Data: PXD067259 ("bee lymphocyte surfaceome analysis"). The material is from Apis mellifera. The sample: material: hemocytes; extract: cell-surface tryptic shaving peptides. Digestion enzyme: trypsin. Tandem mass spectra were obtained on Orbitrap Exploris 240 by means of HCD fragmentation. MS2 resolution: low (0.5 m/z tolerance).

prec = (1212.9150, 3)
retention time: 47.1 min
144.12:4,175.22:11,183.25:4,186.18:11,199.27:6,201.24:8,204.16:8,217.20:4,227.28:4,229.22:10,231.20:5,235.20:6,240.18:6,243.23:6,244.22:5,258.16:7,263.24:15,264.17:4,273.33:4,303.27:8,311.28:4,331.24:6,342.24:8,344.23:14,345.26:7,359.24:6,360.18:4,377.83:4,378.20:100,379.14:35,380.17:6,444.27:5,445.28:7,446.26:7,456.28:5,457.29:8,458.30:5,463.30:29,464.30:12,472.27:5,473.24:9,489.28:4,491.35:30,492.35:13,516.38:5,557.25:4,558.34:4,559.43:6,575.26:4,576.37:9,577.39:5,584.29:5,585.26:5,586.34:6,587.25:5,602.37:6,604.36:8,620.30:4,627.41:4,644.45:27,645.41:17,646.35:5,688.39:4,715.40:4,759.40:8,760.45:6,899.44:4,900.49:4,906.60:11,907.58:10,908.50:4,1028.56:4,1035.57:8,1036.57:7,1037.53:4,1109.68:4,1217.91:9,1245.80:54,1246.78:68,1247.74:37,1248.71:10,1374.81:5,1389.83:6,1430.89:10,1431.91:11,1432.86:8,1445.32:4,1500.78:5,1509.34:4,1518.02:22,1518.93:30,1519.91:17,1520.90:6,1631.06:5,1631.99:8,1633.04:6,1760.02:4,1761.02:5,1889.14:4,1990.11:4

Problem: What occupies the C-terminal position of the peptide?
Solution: Arginine (R)

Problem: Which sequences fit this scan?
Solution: FDDLIEQTNESENLTEQISGKPLEFDQNVQR (99%)

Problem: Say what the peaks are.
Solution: 175.22: y1, 235.20: a2, 263.24: b2, 303.27: y2, 378.20: b3, 379.14: b3 M+1, 463.30: a4, 473.24: b4-H2O, 491.35: b4, 492.35: b4 M+1, 516.38: y4, 576.37: a5, 586.34: b5-H2O, 604.36: b5, 627.41: y5-NH3, 644.45: y5, 715.40: b6-H2O, 759.40: y6, 906.60: y7, 1035.57: y8, 1036.57: y8 M+1, 1245.80: y10, 1430.89: y12, 1631.06: y14